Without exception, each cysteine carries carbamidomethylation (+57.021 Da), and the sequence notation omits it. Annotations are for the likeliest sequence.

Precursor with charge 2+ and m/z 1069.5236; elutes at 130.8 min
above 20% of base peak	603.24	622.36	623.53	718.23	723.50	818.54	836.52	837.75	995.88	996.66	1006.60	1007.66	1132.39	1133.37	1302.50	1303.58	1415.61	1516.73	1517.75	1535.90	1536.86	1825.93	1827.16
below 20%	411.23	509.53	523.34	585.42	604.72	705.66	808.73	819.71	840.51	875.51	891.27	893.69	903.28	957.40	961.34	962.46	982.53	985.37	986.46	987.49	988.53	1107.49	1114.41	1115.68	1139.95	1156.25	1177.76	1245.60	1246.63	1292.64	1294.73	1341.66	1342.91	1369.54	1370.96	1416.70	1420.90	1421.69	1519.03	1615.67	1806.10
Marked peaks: 603.24: y5, 718.23: y6 +D, 961.34: y8 +DQ, 1132.39: y10 +GN, 1245.60: y11 +L, 1302.50: y12 +G, 1415.61: y13 +L, 1516.73: y14 +T, 1615.67: y15 +V, 1825.93: y17 +PL, 523.34: b6, 622.36: b7 +V, 723.50: b8 +T, 836.52: b9 +L, 893.69: b10 +G, 1006.60: b11 +L, 1177.76: b13 +GN, 1292.64: b14 +D, 1420.90: b15 +Q, 1535.90: b16 +D, 585.42: y5-H2O, 1114.41: y10-H2O, 818.54: b9-H2O, 875.51: b10-H2O, 988.53: b11-H2O, 1517.75: b16-H2O, 808.73: a9, 623.53: b7 13C, 819.71: b9-H2O 13C, 1007.66: b11 13C, 1133.37: y10 13C, 1246.63: y11 13C, 1303.58: y12 13C, 1416.70: y13 13C, 1536.86: b16 13C
Assignment: LGAAPLVTLGLGNDQDPDGWE (99%)
PTMs: none | Error: -0.1 ppm | Explained intensity: 75% | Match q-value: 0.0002 | Source protein: Sulfite reductase [NADPH] subunit beta (sir1, Q1K9C2) | Protein positions: 845-865 | Measured neutral mass: 2137.033 Da

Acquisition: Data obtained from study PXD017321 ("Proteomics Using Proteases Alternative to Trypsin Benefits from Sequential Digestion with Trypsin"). Sample organism: Schizosaccharomyces pombe OY26. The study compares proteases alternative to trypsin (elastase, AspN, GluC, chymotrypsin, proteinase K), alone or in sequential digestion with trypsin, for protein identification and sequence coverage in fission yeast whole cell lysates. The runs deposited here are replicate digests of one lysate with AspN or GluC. Recorded for this sample: strain: oy26; material: whole cell lysate; extract: in-gel digest with GluC. The proteins underwent Glu-C digestion. Acquired on LTQ Orbitrap Elite with CID. MS2 resolution: low (0.5 m/z tolerance).